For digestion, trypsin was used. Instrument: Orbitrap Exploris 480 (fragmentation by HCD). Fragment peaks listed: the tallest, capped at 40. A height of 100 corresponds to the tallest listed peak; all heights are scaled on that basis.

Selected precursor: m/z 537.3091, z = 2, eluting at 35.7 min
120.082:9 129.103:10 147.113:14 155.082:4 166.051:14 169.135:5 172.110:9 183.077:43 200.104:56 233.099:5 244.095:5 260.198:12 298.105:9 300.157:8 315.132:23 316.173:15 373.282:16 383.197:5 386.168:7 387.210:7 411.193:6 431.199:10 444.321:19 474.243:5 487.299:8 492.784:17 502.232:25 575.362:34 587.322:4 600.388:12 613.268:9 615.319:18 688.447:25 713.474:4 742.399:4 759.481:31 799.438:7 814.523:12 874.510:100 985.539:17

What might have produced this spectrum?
{"AQDAIMALLK": "99%"}

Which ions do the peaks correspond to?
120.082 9 ?
129.103 10 y(1)-H2O
147.113 14 y(1)
155.082 4 ?
166.051 14 ?
169.135 5 ?
172.110 9 a(2)
183.077 43 b(2)-NH3
200.104 56 b(2)
233.099 5 ?
244.095 5 int(QD)
260.198 12 y(2)
298.105 9 b(3)-NH3
300.157 8 int(DAI)
315.132 23 b(3)
316.173 15 int(AIM)
373.282 16 y(3)
383.197 5 ?
386.168 7 b(4)
387.210 7 int(AIMA)
411.193 6 ?
431.199 10 int(DAIM)
444.321 19 y(4)
474.243 5 ?
487.299 8 ?
492.784 17 y(9)-H2O++
502.232 25 ?
575.362 34 y(5)
587.322 4 ?
600.388 12 ?
613.268 9 b(6)-NH3
615.319 18 ?
688.447 25 y(6)
713.474 4 ?
742.399 4 ?
759.481 31 y(7)
799.438 7 ?
814.523 12 ?
874.510 100 y(8)
985.539 17 y(9)-NH3

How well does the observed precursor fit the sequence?
The theoretical value, m/z 537.3048, yields a relative error of +8.0 ppm.

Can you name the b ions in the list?
b2, b3 and b4.